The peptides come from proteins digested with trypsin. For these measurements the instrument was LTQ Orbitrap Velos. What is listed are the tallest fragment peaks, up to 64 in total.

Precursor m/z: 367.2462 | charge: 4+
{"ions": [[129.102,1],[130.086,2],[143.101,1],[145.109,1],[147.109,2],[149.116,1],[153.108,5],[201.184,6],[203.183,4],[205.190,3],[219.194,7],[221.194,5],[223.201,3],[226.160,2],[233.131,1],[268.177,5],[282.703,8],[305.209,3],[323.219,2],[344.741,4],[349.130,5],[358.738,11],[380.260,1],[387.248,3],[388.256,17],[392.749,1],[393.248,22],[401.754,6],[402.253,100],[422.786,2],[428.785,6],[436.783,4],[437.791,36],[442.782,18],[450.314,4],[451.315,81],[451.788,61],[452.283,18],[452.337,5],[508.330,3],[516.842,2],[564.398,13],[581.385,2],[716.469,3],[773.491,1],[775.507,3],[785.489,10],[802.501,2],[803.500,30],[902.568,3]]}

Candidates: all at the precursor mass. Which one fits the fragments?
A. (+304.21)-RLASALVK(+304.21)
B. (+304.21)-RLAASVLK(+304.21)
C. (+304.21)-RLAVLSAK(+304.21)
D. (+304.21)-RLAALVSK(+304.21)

Which one? B, (+304.21)-RLAASVLK(+304.21). The matched b and y ions number 6 for A, 12 for B, 4 for C and 6 for D.

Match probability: 95%
Annotated peaks: 226.160 (y(1)(2+)) | 282.703 (y(2)(2+)) | 305.209 (intact tag) | 323.219 (b(3)(2+)) | 358.738 (b(4)(2+)) | 393.248 (b(5)-H2O(2+)) | 402.253 (b(5)(2+)) | 442.782 (b(6)-H2O(2+)) | 451.315 (y(1)) | 451.788 (b(6)(2+)) | 508.330 (b(7)(2+)) | 564.398 (y(2)) | 716.469 (b(4)) | 775.507 (a(5)) | 785.489 (b(5)-H2O) | 803.500 (b(5)) | 902.568 (b(6))